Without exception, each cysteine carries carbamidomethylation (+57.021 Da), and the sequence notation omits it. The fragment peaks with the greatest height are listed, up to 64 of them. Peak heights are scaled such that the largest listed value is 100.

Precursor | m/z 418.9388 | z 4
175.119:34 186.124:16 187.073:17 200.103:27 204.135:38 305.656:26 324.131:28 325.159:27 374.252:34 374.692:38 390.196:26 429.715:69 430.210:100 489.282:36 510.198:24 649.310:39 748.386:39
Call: ADHGETDAQVCDKAR [0.99]
Modified residues: only the fixed ones; Formula: C65H105N23O27S; Matched intensity: 83%; Cleavages seen: 8 of 14; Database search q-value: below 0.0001; Protein match: Triosephosphate isomerase (tpiA, Q5LQ75); Taxon: Ruegeria pomeroyi
Peak annotations: {"175.119": "y_1", "187.073": "b_2", "200.103": "internal-AQ", "324.131": "b_3", "325.159": "y_5++", "374.252": "y_3", "374.692": "y_6++", "429.715": "y_7-H2O++", "430.210": "y_7-NH3++", "489.282": "y_4", "510.198": "b_5", "649.310": "y_5", "748.386": "y_6"}

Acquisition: Species in the dataset: Alteromonas macleodii and Ruegeria pomeroyi DSS-3. Sample conditions: strain: DSS-3; material: cells; medium: acetate. Proteins were subjected to digestion with trypsin. Acquisition instrument: Orbitrap Fusion.